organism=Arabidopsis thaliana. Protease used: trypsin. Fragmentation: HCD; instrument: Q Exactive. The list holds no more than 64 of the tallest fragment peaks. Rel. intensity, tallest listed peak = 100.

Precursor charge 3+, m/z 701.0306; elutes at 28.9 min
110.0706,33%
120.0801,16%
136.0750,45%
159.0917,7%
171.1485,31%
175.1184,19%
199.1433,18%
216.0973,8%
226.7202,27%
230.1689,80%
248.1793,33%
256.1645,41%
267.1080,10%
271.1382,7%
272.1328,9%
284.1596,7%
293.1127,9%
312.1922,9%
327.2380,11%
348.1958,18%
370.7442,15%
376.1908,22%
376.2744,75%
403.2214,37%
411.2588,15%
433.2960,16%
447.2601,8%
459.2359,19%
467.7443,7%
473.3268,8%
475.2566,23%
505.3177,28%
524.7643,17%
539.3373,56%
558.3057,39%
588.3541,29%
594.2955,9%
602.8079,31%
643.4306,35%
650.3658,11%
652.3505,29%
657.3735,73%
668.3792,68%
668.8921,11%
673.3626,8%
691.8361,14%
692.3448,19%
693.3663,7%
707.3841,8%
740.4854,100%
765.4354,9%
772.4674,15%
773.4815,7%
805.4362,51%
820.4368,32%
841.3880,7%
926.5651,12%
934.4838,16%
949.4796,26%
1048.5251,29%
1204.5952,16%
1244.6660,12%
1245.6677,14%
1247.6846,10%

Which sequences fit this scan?
[TMT6plex]-NDVVYETSQALM[Oxidation]EK[TMT6plex]
Match confidence: 99%

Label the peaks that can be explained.
376.2744: y1, 505.3177: y2, 652.3505: y3, 765.4354: y4, 459.2359: b2, 558.3057: b3, 657.3735: b4, 820.4368: b5, 949.4796: b6, 588.3541: y3-64, 772.4674: y5-64, 136.0750: Imm-Y, 230.1689: cleaved tag, 773.4815: y5-64 13C

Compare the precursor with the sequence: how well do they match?
The mass error is -5.5 ppm, as the calculated m/z is 701.0344.

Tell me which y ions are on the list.
y1, y2, y3 and y4.

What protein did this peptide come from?
Adenine nucleotide alpha hydrolases-like superfamily protein (RD2, Q94II5), residues 87 to 100 (shared; other genes: 1).